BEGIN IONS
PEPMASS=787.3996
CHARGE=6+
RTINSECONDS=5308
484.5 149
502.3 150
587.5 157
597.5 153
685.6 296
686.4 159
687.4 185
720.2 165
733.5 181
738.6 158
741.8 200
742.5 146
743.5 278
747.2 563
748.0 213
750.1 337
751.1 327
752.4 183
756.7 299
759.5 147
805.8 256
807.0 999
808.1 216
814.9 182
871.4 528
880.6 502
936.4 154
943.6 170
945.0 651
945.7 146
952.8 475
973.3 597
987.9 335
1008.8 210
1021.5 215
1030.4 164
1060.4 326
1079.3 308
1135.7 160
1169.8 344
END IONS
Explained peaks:
  484.5 y8 2+
  952.8 y15 2+
  987.9 y25 3+
  685.6 b12 2+
  750.1 b13 2+
  807.0 b14 2+
  880.6 b15 2+
  973.3 b17 2+
  1079.3 b19 2+
  1135.7 b20 2+
Putative peptide: SEIAHRFNDLGEENFQGLVLIAFSQYLQQC[Carbamidomethyl]PFDEHVKLVK
Confidence: 90%
PTMs: carbamidomethylation on C30 | Molecular formula: C214H324N56O63S | Error: -1.1 ppm | Cleavages seen: 9 of 39 | Observed mass: 4718.354 Da | Order not fixed by the main ion series: S1-E12, Q16-G17, L18-V19, I21-Q25, Y26-F32, D33-K40

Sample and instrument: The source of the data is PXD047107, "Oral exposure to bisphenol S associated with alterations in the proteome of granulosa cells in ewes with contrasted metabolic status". Sample species: Ovis aries. Conditions of this sample: strain: Ile-de-France; material: granulosa cells from preovulatory follicles; fraction: gel band 2. The proteins were cleaved with trypsin. Acquired on LTQ Orbitrap Velos. Fragment m/z values are accurate only to about 0.5.